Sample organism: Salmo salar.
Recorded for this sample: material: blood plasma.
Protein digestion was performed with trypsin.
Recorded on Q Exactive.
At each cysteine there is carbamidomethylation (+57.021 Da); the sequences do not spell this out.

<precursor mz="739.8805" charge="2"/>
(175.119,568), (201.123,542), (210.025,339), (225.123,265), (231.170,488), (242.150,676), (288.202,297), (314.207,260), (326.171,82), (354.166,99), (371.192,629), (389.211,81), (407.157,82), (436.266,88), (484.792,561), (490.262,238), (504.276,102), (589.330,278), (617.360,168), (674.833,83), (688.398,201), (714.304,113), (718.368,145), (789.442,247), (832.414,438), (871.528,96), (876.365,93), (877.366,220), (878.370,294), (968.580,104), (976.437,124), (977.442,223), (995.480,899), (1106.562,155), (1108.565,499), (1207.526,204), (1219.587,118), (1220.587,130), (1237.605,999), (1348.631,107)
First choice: IQEIYNEVTVDR
Est. probability: 99%
Alternatives: none found
Modifications: none; Formula: C64H103N17O23; Calculated monoisotopic mass: 1477.7413 Da; Mass error: +3.5 ppm; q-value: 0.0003; Taxon: Salmo salar; Precursor neutral mass: 1477.746 Da; Stretches of unproven order: I1-Q2, V10-D11
Assigned peaks: y1 at 175.12; y3 at 389.21; y4 at 490.26; y5 at 589.33; y6 at 718.37; y7 at 832.41; y8 at 995.48; y9 at 1108.57; y10 at 1237.61; b2 at 242.15; b3 at 371.19; y10-H2O at 1219.59; y10-NH3 at 1220.59; y11-NH3 at 1348.63; b2-NH3 at 225.12; b3-NH3 at 354.17; int VT at 201.12; int YNE at 407.16